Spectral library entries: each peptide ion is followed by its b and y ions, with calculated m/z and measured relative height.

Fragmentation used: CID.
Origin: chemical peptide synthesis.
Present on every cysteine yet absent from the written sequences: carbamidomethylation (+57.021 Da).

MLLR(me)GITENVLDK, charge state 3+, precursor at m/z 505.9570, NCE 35
818.425 <27> (y7+)
799.486 <4> (b7+)
717.378 <11> (y6+)
698.438 <12> (b6+)
692.912 <57> (y12++)
685.379 <12> (b12++)
636.370 <100> (y11++)
627.866 <15> (b11++)
588.335 <14> (y5+)
585.354 <5> (b5+)
579.828 <8> (y10++)
571.324 <13> (b10++)
528.333 <3> (b4+)
521.789 <5> (b9++)
494.769 <10> (y9++)
474.292 <6> (y4+)
466.258 <4> (y8++)
464.768 <8> (b8++)
409.716 <20> (y7++)
400.247 <10> (b7++)
375.224 <12> (y3+)
359.193 <2> (y6++)
358.216 <3> (b3+)
349.723 <13> (b6++)
294.671 <2> (y5++)
264.670 <2> (b4++)
262.140 <6> (y2+)
245.132 <16> (b2+)
147.113 <1> (y1+)

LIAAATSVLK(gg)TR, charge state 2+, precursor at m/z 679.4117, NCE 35
1183.704 <9> (b11+)
1131.648 <23> (y10+)
1082.657 <34> (b10+)
1060.611 <17> (y9+)
989.574 <33> (y8+)
918.537 <62> (y7+)
840.519 <16> (b9+)
817.489 <58> (y6+)
730.457 <40> (y5+)
727.435 <19> (b8+)
631.389 <100> (y4+)
628.366 <12> (b7+)
622.870 <34> (y11++)
592.356 <12> (b11++)
566.328 <61> (y10++)
541.832 <5> (b10++)
541.334 <13> (b6+)
530.809 <8> (y9++)
518.305 <84> (y3+)
495.291 <6> (y8++)
459.772 <1> (y7++)
440.287 <13> (b5+)
409.248 <3> (y6++)
369.250 <10> (b4+)
298.213 <12> (b3+)
276.167 <37> (y2+)
227.175 <10> (b2+)

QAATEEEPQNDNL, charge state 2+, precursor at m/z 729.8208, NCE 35
1213.497 <6> (b11+)
1188.501 <4> (y10+)
1098.470 <4> (b10+)
1087.454 <3> (y9+)
984.427 <10> (b9+)
958.411 <7> (y8+)
829.369 <18> (y7+)
759.316 <79> (b7+)
700.326 <100> (y6+)
630.273 <26> (b6+)
603.273 <1> (y5+)
501.230 <11> (b5+)
475.215 <4> (y4+)
372.188 <3> (b4+)
361.172 <1> (y3+)
271.140 <3> (b3+)
246.145 <3> (y2+)

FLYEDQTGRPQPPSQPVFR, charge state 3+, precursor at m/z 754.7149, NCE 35
1335.633 <6> (b11+)
1152.616 <7> (y10+)
1110.521 <17> (b9+)
1058.035 <2> (y18++)
1001.492 <100> (y17++)
954.420 <2> (b8+)
927.505 <20> (y8+)
921.444 <8> (b16++)
919.961 <43> (y16++)
897.399 <4> (b7+)
872.918 <2> (b15++)
855.440 <36> (y15++)
830.452 <5> (y7+)
797.926 <17> (y14++)
796.351 <2> (b6+)
733.897 <12> (y13++)
733.399 <3> (y6+)
716.846 <3> (b12++)
683.373 <15> (y12++)
668.293 <40> (b5+)
654.862 <8> (y11++)
646.367 <1> (y5+)
604.291 <1> (b10++)
576.812 <16> (y10++)
555.764 <4> (b9++)
553.266 <3> (b4+)
528.285 <1> (y9++)
518.309 <3> (y4+)
464.256 <26> (y8++)
424.223 <4> (b3+)
261.160 <5> (b2+)

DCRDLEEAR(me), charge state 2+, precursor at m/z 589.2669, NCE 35
989.399 <2> (b8+)
918.362 <8> (b7+)
789.320 <2> (b6+)
746.368 <2> (y6+)
631.341 <3> (y5+)
547.193 <2> (b4+)
531.753 <100> (y8++)
459.685 <1> (b7++)
451.738 <1> (y7++)
389.214 <2> (y3+)
260.172 <8> (y2+)

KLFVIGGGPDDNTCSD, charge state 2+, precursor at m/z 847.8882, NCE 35
1474.699 <3> (b14+)
1453.590 <6> (y14+)
1314.669 <25> (b13+)
1306.522 <11> (y13+)
1213.621 <11> (b12+)
1207.453 <41> (y12+)
1099.578 <13> (b11+)
1094.369 <100> (y11+)
1037.348 <15> (y10+)
984.551 <11> (b10+)
980.326 <13> (y9+)
923.305 <14> (y8+)
826.252 <1> (y7+)
781.369 <13> (b15++)
772.472 <32> (b8+)
737.853 <14> (b14++)
715.450 <16> (b7+)
711.225 <5> (y6+)
658.429 <14> (b6+)
657.838 <5> (b13++)
607.314 <1> (b12++)
601.407 <74> (b5+)
596.198 <5> (y5+)
488.323 <25> (b4+)
482.155 <3> (y4+)
389.255 <5> (b3+)
381.107 <8> (y3+)